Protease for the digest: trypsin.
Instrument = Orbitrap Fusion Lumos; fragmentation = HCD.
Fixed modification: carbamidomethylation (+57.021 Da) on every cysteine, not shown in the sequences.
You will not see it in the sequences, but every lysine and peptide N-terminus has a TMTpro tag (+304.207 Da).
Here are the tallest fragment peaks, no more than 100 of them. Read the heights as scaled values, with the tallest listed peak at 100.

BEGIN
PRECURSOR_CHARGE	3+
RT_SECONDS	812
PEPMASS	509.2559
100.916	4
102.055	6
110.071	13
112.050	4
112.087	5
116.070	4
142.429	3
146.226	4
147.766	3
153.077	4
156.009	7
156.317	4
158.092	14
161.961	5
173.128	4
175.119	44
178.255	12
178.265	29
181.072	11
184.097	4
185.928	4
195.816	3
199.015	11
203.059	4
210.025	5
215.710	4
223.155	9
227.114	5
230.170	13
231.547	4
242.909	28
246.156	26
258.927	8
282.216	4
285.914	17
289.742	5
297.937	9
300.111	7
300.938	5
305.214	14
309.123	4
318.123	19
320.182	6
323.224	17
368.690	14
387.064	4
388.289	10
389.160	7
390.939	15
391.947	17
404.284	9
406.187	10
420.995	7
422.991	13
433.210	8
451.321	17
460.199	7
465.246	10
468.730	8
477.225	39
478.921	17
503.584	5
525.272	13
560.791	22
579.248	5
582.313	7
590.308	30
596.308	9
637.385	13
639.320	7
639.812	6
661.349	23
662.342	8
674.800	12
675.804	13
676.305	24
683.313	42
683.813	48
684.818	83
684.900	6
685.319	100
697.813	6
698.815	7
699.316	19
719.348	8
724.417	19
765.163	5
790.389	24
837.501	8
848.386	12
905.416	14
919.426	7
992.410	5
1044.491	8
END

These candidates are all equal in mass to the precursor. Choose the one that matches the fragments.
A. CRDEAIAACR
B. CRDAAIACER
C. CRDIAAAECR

Option A, CRDEAIAACR.

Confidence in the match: confident, 99%
Identified fragments: [(175.119, "y(1)"), (406.187, "y(3)"), (477.225, "y(4)"), (590.308, "y(5)"), (661.349, "y(6)"), (790.389, "y(7)"), (905.416, "y(8)"), (465.246, "b(1)"), (368.690, "b(3)(2+)"), (433.210, "b(4)(2+)"), (468.730, "b(5)(2+)"), (525.272, "b(6)(2+)"), (560.791, "b(7)(2+)"), (596.308, "b(8)(2+)"), (158.092, "y(1)-NH3"), (318.123, "y(2)-NH3"), (389.160, "y(3)-NH3"), (460.199, "y(4)-NH3"), (1044.491, "y(9)-NH3"), (719.348, "b(3)-NH3"), (848.386, "b(4)-NH3"), (919.426, "b(5)-NH3"), (503.584, "prec-NH3(3+)"), (102.055, "immonium E"), (112.087, "immonium R-NH3"), (305.214, "tag ion")]